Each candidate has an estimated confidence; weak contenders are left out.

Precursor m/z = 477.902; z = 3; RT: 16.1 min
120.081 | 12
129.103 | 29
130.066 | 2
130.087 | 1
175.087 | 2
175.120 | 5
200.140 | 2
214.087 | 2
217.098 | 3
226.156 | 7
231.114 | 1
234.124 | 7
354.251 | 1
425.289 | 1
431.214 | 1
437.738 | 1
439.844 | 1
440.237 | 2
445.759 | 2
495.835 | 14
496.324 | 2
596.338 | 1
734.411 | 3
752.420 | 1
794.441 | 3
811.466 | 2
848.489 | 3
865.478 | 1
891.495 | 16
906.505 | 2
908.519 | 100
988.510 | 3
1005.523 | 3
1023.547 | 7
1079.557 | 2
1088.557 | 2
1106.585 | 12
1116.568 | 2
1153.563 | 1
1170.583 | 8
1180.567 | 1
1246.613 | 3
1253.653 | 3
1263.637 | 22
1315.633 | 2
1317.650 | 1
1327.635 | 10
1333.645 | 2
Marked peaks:
120.08 → imm(F)
175.12 → y1
234.12 → a2
440.24 → y3
445.76 → y7-H2O++
596.34 → y4
734.41 → internal-PSKRHQ
794.44 → y6-NH3
811.47 → y6
891.50 → y7-NH3
908.52 → y7
1023.55 → y8
1106.59 → y9-CH4SO
1153.56 → y9-NH3
1170.58 → y9
1253.65 → y10-CH4SO
1317.65 → y10
Plausible peptides:
- NFM(+15.99)DPSKRHQR [0.99]
Modified residues: oxidation on M3
Elemental formula: C59H94N22O18S
Monoisotopic mass: 1430.6837 Da
Intensity explained: 59%
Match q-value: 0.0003
From protein: Tartrate-resistant acid phosphatase type 5 (ACP5, P13686)
Protein positions: 262-272

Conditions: The sample is from Homo sapiens. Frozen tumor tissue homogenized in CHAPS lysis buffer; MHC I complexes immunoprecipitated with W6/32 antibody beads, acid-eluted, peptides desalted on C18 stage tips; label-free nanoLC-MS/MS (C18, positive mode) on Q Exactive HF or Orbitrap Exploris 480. Experimental condition: material: lung tumor tissue; clinical group: non-small cell lung carcinoma; extract: MHC class I immunoprecipitation (W6/32), eluted peptides. Protease digestion: not performed.